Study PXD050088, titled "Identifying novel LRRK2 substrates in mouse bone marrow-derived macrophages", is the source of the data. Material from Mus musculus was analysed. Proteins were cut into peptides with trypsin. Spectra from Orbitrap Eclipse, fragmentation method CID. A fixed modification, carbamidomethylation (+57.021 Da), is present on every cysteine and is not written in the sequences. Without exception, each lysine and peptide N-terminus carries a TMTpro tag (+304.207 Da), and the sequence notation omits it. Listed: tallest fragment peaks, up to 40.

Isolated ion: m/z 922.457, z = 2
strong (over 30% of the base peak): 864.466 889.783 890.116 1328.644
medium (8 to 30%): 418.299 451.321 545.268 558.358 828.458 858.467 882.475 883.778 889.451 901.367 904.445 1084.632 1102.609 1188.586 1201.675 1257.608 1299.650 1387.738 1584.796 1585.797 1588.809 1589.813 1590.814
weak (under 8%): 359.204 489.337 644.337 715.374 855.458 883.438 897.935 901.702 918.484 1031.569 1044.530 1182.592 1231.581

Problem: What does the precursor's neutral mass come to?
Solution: 1842.899 Da; that is (m/z − 1.00728) times 2.

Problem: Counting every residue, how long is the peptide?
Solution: Residue count: 15.

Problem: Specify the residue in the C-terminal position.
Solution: R, that is, arginine.

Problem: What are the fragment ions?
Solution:
359.204,y3+
418.299,b1+
489.337,b2+
545.268,y5+
558.358,b3-H3PO4+
644.337,y6+
715.374,y7+
828.458,y8+
918.484,b7-H3PO4+
1031.569,b8-H3PO4+
1044.530,y10+
1102.609,b9-H3PO4+
1188.586,y12+
1201.675,b10-H3PO4+
1257.608,y13-H3PO4+
1299.650,b10+
1328.644,y14-H3PO4+
1387.738,b12-H3PO4+

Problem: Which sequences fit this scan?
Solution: LAS(ph)GSSELAVGESPR
P(correct): 0.98

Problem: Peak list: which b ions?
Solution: b1, b2 and b10.